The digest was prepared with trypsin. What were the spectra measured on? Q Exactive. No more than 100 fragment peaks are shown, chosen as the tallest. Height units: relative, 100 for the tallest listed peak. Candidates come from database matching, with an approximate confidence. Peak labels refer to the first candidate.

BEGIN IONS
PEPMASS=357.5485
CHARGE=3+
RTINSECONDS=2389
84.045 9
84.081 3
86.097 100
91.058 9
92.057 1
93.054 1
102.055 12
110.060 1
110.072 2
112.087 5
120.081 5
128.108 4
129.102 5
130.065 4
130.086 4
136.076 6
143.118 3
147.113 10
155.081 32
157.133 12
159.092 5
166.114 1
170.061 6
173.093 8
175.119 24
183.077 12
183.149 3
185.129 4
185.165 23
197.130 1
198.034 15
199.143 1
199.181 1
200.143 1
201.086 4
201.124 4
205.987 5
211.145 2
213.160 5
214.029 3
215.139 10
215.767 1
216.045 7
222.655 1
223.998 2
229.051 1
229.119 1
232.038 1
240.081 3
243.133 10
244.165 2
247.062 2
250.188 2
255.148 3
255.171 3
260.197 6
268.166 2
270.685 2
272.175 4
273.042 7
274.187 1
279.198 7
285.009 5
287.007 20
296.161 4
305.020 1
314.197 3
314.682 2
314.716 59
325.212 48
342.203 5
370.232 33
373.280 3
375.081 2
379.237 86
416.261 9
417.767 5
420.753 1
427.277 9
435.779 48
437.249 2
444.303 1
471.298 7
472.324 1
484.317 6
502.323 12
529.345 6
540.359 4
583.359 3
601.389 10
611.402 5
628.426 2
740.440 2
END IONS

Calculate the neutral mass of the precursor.
The expression (m/z − 1.00728) × 3 evaluates to 1069.624 Da.

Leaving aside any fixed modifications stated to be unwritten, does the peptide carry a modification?
Negative.

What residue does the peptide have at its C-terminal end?
R = arginine.

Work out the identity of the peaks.
- imm E-H2O, 84.045
- imm L/I, 86.097
- a1, 102.055
- imm R-NH3, 112.087
- internal AL-CO, 157.133
- y2^2, 166.114
- a2, 173.093
- y1, 175.119
- b2-H2O, 183.077
- internal AL, 185.129
- b2, 201.086
- internal LE-CO, 215.139
- y3^2, 222.655
- internal LE, 243.133
- y4-NH3^2, 270.685
- y4^2, 279.198
- b3-H2O, 296.161
- y2-NH3, 314.197
- y5^2, 314.716
- y6-H2O^2, 370.232
- y6^2, 379.237
- y3-NH3, 427.277
- y7^2, 435.779
- y3, 444.303
- y8^2, 471.298
- y4-NH3, 540.359
- y5-NH3, 611.402
- y5, 628.426
- y6-NH3, 740.440

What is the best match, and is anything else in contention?
1. EALEALLRR (high, 99%)

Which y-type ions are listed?
y1, y2, y3, y4, y5, y6, y7 and y8.

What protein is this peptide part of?
VWFA domain-containing protein (FRAAL6215, Q0RCI6), residues 43 to 51.